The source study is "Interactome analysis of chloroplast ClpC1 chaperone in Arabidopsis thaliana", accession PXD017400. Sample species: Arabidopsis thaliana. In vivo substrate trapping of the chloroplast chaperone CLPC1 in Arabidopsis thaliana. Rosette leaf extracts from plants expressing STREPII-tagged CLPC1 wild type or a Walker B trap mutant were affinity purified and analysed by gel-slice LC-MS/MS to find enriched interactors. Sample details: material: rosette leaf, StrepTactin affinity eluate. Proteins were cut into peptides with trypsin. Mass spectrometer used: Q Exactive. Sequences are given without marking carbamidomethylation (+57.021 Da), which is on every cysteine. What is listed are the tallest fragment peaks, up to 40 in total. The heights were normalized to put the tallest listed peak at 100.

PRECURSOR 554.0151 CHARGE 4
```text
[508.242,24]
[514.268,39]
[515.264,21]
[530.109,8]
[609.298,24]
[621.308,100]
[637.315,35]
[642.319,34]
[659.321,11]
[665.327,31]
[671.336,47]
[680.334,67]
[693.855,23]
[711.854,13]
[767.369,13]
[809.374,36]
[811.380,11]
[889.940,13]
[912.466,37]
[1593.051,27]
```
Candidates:
  AKNQLDKNDVDYEATMETK [probable, 90%]
Theoretical neutral mass: 2212.0318 Da
Bond coverage: 6 of 18
Measured neutral mass: 2212.031 Da
Explained peaks: 621.308 b11++, 680.334 y6, 514.268 b9++, 809.374 y7, 609.298 y5, 508.242 y4, 693.855 b12-H2O++, 767.369 b13++